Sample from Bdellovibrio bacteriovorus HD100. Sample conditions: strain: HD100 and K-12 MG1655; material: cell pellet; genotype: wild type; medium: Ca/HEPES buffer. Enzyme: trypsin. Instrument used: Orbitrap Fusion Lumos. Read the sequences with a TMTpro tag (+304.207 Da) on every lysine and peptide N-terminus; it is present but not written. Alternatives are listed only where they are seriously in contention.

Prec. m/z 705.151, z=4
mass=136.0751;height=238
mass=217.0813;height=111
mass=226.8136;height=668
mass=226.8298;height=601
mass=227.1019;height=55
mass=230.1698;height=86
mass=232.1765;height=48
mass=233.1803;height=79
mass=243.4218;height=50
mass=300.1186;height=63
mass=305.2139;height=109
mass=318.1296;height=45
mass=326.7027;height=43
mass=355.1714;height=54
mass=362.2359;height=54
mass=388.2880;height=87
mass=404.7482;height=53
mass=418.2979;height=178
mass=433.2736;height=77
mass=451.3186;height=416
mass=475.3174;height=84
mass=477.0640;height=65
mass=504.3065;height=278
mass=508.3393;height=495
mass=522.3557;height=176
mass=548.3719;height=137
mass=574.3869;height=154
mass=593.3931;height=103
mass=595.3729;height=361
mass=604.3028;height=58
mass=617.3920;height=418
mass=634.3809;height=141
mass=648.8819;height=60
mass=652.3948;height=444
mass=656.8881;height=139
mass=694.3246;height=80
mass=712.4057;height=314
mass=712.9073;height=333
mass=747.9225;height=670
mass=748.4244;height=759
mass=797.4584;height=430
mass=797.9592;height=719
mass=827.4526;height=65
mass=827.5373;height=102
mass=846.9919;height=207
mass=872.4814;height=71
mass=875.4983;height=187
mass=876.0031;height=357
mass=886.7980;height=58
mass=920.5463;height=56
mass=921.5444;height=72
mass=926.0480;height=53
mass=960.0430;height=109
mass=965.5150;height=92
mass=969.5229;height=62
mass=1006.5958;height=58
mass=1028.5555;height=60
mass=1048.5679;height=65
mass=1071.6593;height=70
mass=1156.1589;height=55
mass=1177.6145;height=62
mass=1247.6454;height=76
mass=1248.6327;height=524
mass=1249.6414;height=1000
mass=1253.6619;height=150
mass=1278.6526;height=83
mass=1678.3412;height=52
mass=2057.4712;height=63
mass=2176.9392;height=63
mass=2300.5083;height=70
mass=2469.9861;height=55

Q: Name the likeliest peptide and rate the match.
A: QAIPLIMSHQAVVGVSETGSGK (99%)

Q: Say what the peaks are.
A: 451.3186 (y1); 508.3393 (y2); 595.3729 (y3); 652.3948 (y4); 326.7027 (y4²⁺); 969.5229 (y7); 433.2736 (b1); 504.3065 (b2); 617.3920 (b3); 827.5373 (b5); 1071.6593 (b7); 712.4057 (b10²⁺); 747.9225 (b11²⁺); 797.4584 (b12²⁺); 846.9919 (b13²⁺); 875.4983 (b14²⁺); 634.3809 (y4-H2O); 960.0430 (b16-NH3²⁺); 300.1186 (int SET-H2O); 318.1296 (int SET); 305.2139 (whole tag); 712.9073 (b10²⁺ isotope); 748.4244 (b11²⁺ isotope); 797.9592 (b12²⁺ isotope); 876.0031 (b14²⁺ isotope)